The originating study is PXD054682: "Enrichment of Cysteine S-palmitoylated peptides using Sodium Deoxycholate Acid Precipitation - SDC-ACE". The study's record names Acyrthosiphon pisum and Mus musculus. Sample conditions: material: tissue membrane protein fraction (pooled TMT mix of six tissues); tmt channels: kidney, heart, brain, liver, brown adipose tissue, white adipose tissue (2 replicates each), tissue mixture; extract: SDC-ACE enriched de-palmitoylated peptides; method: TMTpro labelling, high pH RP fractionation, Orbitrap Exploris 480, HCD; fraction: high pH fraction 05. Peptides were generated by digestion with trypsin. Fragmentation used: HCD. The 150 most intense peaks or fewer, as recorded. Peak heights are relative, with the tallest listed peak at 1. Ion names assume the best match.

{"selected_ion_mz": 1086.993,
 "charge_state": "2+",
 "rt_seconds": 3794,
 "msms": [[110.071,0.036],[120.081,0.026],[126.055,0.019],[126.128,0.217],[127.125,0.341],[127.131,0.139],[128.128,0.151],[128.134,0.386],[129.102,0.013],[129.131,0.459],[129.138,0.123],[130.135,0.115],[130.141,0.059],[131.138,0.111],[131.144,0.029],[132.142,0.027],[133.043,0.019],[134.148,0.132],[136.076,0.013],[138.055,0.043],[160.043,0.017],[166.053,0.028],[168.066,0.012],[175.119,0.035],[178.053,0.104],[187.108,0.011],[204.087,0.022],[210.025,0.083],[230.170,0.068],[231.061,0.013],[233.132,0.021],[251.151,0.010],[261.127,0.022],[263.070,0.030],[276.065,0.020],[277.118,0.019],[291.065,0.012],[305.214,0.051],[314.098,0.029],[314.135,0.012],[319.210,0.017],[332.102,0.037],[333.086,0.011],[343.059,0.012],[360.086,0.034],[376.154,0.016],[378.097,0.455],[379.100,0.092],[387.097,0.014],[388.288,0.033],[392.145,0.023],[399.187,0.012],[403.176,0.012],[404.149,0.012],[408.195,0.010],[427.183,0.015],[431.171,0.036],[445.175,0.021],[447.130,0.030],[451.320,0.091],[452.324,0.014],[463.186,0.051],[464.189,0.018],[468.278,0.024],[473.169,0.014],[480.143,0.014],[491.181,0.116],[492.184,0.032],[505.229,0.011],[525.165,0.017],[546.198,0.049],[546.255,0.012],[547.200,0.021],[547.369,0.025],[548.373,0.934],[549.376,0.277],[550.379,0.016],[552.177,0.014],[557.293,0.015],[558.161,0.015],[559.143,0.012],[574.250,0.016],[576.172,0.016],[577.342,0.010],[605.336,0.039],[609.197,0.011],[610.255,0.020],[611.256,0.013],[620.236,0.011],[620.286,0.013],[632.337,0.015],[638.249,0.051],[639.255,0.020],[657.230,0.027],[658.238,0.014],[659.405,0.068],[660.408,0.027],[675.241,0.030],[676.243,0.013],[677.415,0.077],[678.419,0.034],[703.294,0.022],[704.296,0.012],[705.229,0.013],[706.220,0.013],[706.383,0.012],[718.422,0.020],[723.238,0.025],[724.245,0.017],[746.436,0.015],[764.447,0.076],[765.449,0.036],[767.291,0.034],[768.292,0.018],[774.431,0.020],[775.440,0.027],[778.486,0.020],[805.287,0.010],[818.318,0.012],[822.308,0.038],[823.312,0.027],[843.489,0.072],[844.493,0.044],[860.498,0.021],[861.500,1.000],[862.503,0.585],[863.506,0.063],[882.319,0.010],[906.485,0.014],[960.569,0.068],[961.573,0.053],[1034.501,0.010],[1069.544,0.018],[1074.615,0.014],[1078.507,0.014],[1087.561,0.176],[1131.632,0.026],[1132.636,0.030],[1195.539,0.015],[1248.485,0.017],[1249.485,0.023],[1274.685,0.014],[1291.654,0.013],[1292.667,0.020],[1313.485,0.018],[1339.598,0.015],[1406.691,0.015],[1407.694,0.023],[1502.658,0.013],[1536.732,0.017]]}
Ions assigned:
imm F 120.081
tag reporter 126.128
tag reporter 127.125
tag reporter 127.131
tag reporter 128.128
tag reporter 128.134
tag reporter 129.131
tag reporter 129.138
tag reporter 130.135
tag reporter 130.141
tag reporter 131.138
tag reporter 131.144
tag reporter 132.142
imm C(cam) 133.043
tag reporter 134.148
b2 231.061
internal-M(ox)I-28 233.132
internal-M(ox)I 261.127
internal-DM(ox) 263.070
internal-DC(cam) 276.065
internal-FE 277.118
tag ion 305.214
b3-64 314.098
internal-PSE 314.135
internal-C(cam)GN 332.102
internal-DC(cam)G 333.086
b3-18 360.086
internal-DM(ox)I 376.154
b3 378.097
b3 M+1 379.100
internal-FED 392.145
internal-M(ox)IF 408.195
b4-64 427.183
internal-C(cam)GNV 431.171
internal-DC(cam)GN 447.130
y1 451.320
y1 M+1 452.324
a4 463.186
a4 M+1 464.189
b4-18 473.169
b4 491.181
b4 M+1 492.184
internal-IFED 505.229
y2 548.373
y2 M+1 549.376
y2 M+2 550.379
internal-FEDC(cam) 552.177
b5-64 574.250
a5 610.255
a5 M+1 611.256
b5-18 620.236
b5 638.249
b5 M+1 639.255
y3-18 659.405
y3-18 M+1 660.408
y3 677.415
y3 M+1 678.419
b6-64 703.294
b6-64 M+1 704.296
y4-18 746.436
y4 764.447
y4 M+1 765.449
b6 767.291
b6 M+1 768.292
b7-64 818.318
y5-18 843.489
y5-18 M+1 844.493
y5 861.500
y5 M+1 862.503
y5 M+2 863.506
b7 882.319
y6 960.569
y6 M+1 961.573
y7 1074.615
y8 1131.632
y8 M+1 1132.636
b11-64 1248.485
b11-64 M+1 1249.485
y9 1291.654
y9 M+1 1292.667
y10 1406.691
y10 M+1 1407.694
Best match: DDM(ox)IFEDC(cam)GNVPSEPK(tmtpro), 0.99
PTMs: oxidation on M3, carbamidomethylation on C8 and a TMTpro tag on K16
Formula: C85[13C]7H142N20[15N]2O34S2
Explained intensity: 82%
Backbone bonds with an ion: 14 of 15
From protein: Sodium/potassium-transporting ATPase subunit beta-1 (Atp1b1, P14094)
Location: 119-134
Protein's organism: Mus musculus
Measured neutral mass: 2171.971 Da
Stretches of unproven order: none